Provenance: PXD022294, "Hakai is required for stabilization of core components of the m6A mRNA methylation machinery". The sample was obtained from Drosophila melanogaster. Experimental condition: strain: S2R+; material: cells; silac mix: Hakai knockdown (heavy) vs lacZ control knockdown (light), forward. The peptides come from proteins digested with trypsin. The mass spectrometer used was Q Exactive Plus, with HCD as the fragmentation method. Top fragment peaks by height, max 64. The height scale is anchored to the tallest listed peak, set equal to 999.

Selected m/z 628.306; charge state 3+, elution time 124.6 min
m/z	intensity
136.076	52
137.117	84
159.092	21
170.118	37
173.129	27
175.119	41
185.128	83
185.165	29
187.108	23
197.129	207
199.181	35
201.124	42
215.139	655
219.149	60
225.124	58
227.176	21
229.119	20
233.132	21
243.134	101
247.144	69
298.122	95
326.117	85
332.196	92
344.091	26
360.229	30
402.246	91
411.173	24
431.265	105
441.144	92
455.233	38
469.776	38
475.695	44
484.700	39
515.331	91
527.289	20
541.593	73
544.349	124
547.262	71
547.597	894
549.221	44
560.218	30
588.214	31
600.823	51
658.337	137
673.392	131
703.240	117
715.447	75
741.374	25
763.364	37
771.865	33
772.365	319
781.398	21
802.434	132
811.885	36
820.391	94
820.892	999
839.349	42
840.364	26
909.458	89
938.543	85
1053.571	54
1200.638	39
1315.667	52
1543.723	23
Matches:
1) EIPC[Nethylmaleimide]DFDK[Label:13C(6)15N(2)]EELVFR[Label:13C(6)15N(4)] (prob. 0.99)
Modified residues: N-ethylmaleimide on C4, a heavy SILAC label on K8 and a heavy SILAC label on R14
Chemical formula: C72[13C]12H125N13[15N]6O27S
Matched intensity: 76%
Bonds covered: 12 of 13
Organism: Drosophila melanogaster
Neutral mass: 1881.896 Da
Order not shown by the fragments: E1-I2
Annotated peaks:
185.13 y1
215.14 a2
219.15 VF-CO internal
225.12 b2-H2O
243.13 b2
247.14 VF internal
298.12 PC[Nethylmaleimide]-CO internal
326.12 PC[Nethylmaleimide] internal
332.20 y2
344.09 C[Nethylmaleimide]D internal
360.23 LVF internal
431.27 y3
441.14 PC[Nethylmaleimide]D internal
469.78 y7^2
527.29 y8^2
544.35 y4
547.60 y12^3
588.21 PC[Nethylmaleimide]DF internal
600.82 y9^2
658.34 y10^2
673.39 y5
703.24 PC[Nethylmaleimide]DFD internal
763.36 y11-H2O^2
772.37 y11^2
802.43 y6
811.89 y12-H2O^2
820.89 y12^2
839.35 PC[Nethylmaleimide]DFDK[Label:13C(6)15N(2)] internal
938.54 y7
1053.57 y8
1200.64 y9
1315.67 y10
1543.72 y11